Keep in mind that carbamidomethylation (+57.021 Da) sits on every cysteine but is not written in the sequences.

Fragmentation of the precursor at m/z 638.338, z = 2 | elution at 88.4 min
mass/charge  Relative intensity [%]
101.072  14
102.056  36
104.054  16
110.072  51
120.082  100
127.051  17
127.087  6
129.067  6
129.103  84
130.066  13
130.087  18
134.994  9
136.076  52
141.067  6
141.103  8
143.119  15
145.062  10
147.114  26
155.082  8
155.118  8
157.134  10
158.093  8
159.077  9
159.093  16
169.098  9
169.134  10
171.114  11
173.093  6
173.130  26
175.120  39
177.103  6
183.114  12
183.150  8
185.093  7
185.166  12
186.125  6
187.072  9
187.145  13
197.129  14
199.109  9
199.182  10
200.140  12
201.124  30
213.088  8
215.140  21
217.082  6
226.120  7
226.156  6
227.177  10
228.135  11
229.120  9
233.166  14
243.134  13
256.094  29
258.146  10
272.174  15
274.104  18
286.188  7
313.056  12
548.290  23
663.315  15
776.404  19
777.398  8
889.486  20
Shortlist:
1. GSEILIDIMER - 0.50
2. GSEIIIDIMER - 0.50
These differ only by I and L, which have the same mass.
Precursor neutral mass: 1274.661 Da
Peak identities (best match): 175.12 [y1] | 102.06 [immonium E] | 256.09 [b3-H2O] | 548.29 [y4] | 889.49 [y7] | 776.40 [y6] | 274.10 [b3] | 127.05 [b2-H2O] | 104.05 [immonium M] | 663.32 [y5] | 145.06 [b2] | 158.09 [y1-NH3]

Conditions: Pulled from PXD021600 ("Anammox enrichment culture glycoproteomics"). Species in the dataset: Candidatus Kuenenia stuttgartensis and Candidatus Brocadia sapporoensis. Enzyme: trypsin. Spectra were acquired by HCD fragmentation; the instrument was Q Exactive.